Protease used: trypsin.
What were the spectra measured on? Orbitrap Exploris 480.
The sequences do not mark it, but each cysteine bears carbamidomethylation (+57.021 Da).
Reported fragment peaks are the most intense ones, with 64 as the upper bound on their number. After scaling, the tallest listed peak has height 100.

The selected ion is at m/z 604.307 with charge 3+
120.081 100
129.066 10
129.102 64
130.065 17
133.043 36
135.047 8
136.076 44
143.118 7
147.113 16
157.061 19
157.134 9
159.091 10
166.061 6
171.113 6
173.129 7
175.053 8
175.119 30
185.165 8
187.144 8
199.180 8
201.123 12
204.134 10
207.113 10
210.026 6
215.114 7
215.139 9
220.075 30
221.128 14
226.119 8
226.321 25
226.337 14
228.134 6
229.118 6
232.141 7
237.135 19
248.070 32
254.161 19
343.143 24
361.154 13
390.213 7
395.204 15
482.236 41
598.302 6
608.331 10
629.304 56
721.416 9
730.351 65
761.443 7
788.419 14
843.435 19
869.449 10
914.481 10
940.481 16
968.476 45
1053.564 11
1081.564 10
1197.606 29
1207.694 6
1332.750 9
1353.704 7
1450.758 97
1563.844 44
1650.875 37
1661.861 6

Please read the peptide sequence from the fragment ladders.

The 3+ precursor ion, m/z 604.307, has neutral mass 1809.899 Da.

y series from the C-terminal end, starting value H2O + H+ (19.018):
y1 175.119: +156.101 = R
y2 232.141: +57.022 = G
y3 395.204: +163.063 = Y
y4 482.236: +87.032 = S
y5 629.304: +147.068 = F
y6 730.351: +101.047 = T
y7 843.435: +113.084 = L/I
y8 914.481: +71.046 = A
y10 1197.606: +283.125 = maybe P + W; order not shown
y11 1353.704: +156.098 = R
y12 1450.758: +97.054 = P
y13 1563.844: +113.086 = L/I
y14 1650.875: +87.031 = S
Last y ion to MH+: 160.03 = C(+57.02)

From a start of one proton (1.007), the b ions read from the N-terminal end:
b2 248.070: +247.063 = maybe C(+57.02) + S; order not shown
b3 361.154: +113.084 = L/I
b? 968.476: +607.322 = an unread stretch
b? 1081.564: +113.088 = L/I

Result: CSLPR[gap 283.125]ALTFSYGR, incomplete where a mass is shown. Mass does not tell L from I, so L stands for either.

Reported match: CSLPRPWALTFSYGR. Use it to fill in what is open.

283.125 = PW (calculated 283.132)
Calculated mass 1809.898 Da; observed 1809.899 Da.

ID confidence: 0.99
Annotation: {"imm. F": 120.081, "a1": 133.043, "imm. Y": 136.076, "imm. W": 159.091, "internal SL-CO": 173.129, "y1": 175.119, "internal LT-CO": 187.144, "internal SL": 201.123, "y2-NH3": 215.114, "internal LT": 215.139, "a2": 220.075, "y2": 232.141, "b2": 248.070, "internal PR": 254.161, "b3-H2O": 343.143, "b3": 361.154, "y3": 395.204, "y4": 482.236, "p-H2O+++": 598.302, "internal PRPWA": 608.331, "y5": 629.304, "internal PRPWAL": 721.416, "y6": 730.351, "y7": 843.435, "y8": 914.481, "a8": 940.481, "b8": 968.476, "a9": 1053.564, "b9": 1081.564, "y10": 1197.606, "y11": 1353.704, "y12": 1450.758, "y13": 1563.844, "y14": 1650.875}